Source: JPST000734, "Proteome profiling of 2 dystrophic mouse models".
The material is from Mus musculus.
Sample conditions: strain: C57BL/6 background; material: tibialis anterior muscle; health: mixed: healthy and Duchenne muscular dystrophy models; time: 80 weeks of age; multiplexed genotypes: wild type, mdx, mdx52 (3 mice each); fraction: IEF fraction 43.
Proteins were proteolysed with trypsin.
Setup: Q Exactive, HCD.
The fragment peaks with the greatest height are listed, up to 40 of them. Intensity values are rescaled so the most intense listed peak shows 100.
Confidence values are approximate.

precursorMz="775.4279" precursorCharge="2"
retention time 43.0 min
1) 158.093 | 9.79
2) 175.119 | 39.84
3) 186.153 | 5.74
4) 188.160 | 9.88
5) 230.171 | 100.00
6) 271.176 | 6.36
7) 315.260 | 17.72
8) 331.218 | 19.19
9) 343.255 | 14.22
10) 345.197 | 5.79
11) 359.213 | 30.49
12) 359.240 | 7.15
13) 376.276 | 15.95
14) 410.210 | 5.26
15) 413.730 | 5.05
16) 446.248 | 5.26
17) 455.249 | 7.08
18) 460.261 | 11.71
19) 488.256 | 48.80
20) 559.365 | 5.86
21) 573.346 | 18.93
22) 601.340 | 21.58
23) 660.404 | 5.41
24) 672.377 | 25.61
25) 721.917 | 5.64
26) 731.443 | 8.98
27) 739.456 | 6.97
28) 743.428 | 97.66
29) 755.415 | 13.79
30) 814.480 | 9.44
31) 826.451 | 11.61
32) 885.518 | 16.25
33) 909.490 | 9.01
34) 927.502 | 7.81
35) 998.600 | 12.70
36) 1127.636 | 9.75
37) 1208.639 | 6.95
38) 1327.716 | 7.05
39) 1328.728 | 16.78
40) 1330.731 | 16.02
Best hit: [+229.1629]-EEIAM[+15.9949]ATVTALR (prob. 99%)
Formula: C63[13C]4H117N16[15N]O22S
Calculated monoisotopic mass: 1548.8384 Da
Intensity explained: 76%
Bonds covered: 8 of 11
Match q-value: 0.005
Peak labels:
1) 158.093 | 9.79 <y(1)-NH3>
2) 175.119 | 39.84 <y(1)>
3) 186.153 | 5.74 <?>
4) 188.160 | 9.88 <?>
5) 230.171 | 100.00 <whole tag>
6) 271.176 | 6.36 <y(2)-NH3>
7) 315.260 | 17.72 <?>
8) 331.218 | 19.19 <a(1)>
9) 343.255 | 14.22 <?>
10) 345.197 | 5.79 <?>
11) 359.213 | 30.49 <b(1)>
12) 359.240 | 7.15 <y(3)>
13) 376.276 | 15.95 <?>
14) 410.210 | 5.26 <?>
15) 413.730 | 5.05 <?>
16) 446.248 | 5.26 <?>
17) 455.249 | 7.08 <?>
18) 460.261 | 11.71 <a(2)>
19) 488.256 | 48.80 <b(2)>
20) 559.365 | 5.86 <?>
21) 573.346 | 18.93 <a(3)>
22) 601.340 | 21.58 <b(3)>
23) 660.404 | 5.41 <y(6)>
24) 672.377 | 25.61 <b(4)>
25) 721.917 | 5.64 <?>
26) 731.443 | 8.98 <y(7)>
27) 739.456 | 6.97 <?>
28) 743.428 | 97.66 <precursor-CH4SO 2+>
29) 755.415 | 13.79 <b(5)-CH4SO>
30) 814.480 | 9.44 <y(8)-CH4SO>
31) 826.451 | 11.61 <b(6)-CH4SO>
32) 885.518 | 16.25 <y(9)-CH4SO>
33) 909.490 | 9.01 <?>
34) 927.502 | 7.81 <b(7)-CH4SO>
35) 998.600 | 12.70 <y(10)-CH4SO>
36) 1127.636 | 9.75 <y(11)-CH4SO>
37) 1208.639 | 6.95 <?>
38) 1327.716 | 7.05 <?>
39) 1328.728 | 16.78 <?>
40) 1330.731 | 16.02 <?>